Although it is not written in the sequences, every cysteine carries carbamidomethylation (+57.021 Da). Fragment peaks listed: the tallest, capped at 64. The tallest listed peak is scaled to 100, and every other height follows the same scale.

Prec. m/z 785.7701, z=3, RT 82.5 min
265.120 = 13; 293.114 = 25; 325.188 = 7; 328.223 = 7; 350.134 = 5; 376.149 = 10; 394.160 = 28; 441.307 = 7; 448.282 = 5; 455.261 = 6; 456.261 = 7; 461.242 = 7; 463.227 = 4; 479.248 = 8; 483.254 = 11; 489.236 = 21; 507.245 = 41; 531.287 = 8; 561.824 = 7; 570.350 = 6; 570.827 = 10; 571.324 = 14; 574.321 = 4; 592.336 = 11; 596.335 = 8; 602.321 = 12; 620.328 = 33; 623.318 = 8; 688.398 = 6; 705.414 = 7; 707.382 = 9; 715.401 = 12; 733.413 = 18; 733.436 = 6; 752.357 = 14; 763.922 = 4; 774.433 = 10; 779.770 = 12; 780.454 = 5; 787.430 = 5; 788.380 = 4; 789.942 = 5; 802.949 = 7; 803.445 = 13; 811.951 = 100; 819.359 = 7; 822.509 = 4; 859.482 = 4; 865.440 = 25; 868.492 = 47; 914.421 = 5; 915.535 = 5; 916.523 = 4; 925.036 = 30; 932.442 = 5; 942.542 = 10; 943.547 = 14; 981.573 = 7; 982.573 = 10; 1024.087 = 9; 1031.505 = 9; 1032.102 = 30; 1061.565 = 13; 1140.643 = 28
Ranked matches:
#1 YETLILPINGTPTPFHISTIK (confidence 0.90)
Precursor error: -0.0 ppm
Explained intensity: 72%
Stretches of unproven order: Y1-E2, P7-I8, N9-T11, P12-T13, P14-I17, S18-K21
Annotated peaks:
265.120	a2
293.114	b2
325.188	internal-PIN
328.223	internal-TLI
376.149	b3-H2O
394.160	b3
441.307	internal-TLIL
448.282	y4
479.248	a4
483.254	internal-PINGT
489.236	b4-H2O
507.245	b4
561.824	y10-H2O++
570.827	y10++
592.336	a5
602.321	b5-H2O
620.328	b5
688.398	y19+++
705.414	a6
715.401	b6-H2O
733.413	b6
779.770	precursor-H2O+++
802.949	y15-H2O++
803.445	y15-NH3++
811.951	y15++
859.482	y16-H2O++
868.492	y16++
916.523	y17-NH3++
925.036	y17++
942.542	y8
943.547	b8
981.573	y18++
1032.102	y19++
1140.643	y10

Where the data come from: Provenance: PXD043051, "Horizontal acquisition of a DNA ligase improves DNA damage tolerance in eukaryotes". Biological source: Adineta vaga. The digest was prepared with trypsin. Data acquired on timsTOF Pro.